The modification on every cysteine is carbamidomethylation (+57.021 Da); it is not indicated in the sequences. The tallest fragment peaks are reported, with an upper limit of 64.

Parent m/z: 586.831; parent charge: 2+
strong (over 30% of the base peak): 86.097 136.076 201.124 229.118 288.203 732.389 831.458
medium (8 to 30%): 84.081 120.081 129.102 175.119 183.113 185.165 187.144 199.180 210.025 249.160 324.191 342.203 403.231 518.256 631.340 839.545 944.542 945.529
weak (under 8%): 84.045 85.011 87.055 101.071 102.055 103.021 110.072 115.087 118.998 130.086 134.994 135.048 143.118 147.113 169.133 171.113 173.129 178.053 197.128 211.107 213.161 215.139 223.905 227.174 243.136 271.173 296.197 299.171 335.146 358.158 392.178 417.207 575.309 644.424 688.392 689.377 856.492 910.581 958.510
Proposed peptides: {"EVIVTLDDLR": "firm, 99%"}
Modified residues: none | Chemical formula: C51H89N13O18 | Explained intensity: 66% | Bond coverage: 8 of 9 | Protein match: Putative zinc metalloproteinase YIL108W (YIL108W, P40483) | Residues: 459-468 | Observed mass: 1171.647 Da | Order taken from the database: E1-V2
Explained peaks: 175.12 = y1, 288.20 = y2, 403.23 = y3, 518.26 = y4, 631.34 = y5, 732.39 = y6, 831.46 = y7, 944.54 = y8, 229.12 = b2, 342.20 = b3, 271.17 = y2-NH3, 211.11 = b2-H2O, 324.19 = b3-H2O, 102.06 = a1, 201.12 = a2, 185.17 = VI-CO internal, 187.14 = TL-CO internal, 197.13 = TL-H2O internal, 213.16 = VI internal, 215.14 = TL internal, 84.05 = Imm-E-H2O, 86.10 = Imm-L/I

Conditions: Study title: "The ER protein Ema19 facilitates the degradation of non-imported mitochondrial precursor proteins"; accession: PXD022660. The study's record names Chlamydomonas reinhardtii and Saccharomyces cerevisiae. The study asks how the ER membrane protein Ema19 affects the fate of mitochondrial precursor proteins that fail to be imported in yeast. Experimental condition: material: cell lysate; medium: full medium with 2% glucose; extract: GFP-Trap co-immunoprecipitation, on-bead tryptic digest. Protease: trypsin. The mass spectrometer used for acquisition was Q Exactive HF. Fragments with a clear isotope pattern were recalculated as singly charged ions.